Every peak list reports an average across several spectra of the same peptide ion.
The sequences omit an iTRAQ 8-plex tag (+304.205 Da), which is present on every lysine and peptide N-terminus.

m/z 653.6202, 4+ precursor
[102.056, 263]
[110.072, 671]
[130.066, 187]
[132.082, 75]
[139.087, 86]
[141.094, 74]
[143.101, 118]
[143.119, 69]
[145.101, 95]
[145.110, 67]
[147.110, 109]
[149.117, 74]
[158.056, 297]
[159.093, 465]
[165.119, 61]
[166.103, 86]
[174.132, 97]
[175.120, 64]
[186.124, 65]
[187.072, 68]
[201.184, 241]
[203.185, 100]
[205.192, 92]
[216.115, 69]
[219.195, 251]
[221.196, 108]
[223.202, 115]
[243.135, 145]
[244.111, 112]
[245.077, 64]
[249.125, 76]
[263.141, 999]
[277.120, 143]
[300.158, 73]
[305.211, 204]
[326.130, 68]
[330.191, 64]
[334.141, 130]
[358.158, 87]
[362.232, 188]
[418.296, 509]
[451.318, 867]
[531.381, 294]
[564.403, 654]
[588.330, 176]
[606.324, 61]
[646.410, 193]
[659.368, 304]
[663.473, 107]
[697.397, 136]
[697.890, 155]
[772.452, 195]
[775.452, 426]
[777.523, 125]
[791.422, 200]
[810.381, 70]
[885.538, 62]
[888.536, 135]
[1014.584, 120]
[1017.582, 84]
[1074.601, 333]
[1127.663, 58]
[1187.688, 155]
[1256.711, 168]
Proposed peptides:
* IIN[+0.9840]ELEGIFEGAGWNVIK (almost certain, 99%)
Theoretical neutral mass: 2610.4519 Da
Fragment ions: 102.056 is Imm-E; 159.093 is Imm-W; 300.158 is int(LEG); 305.211 is whole tag; 334.141 is int(FEG); 358.158 is int(IN[+0.9840]E); 418.296 is b1; 451.318 is y1; 531.381 is b2; 564.403 is y2; 646.410 is b3; 663.473 is y3; 775.452 is b4; 777.523 is y4; 888.536 is b5; 1017.582 is b6; 1074.601 is b7; 1187.688 is b8

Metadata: The sample comes from Escherichia coli. Fragmentation = HCD.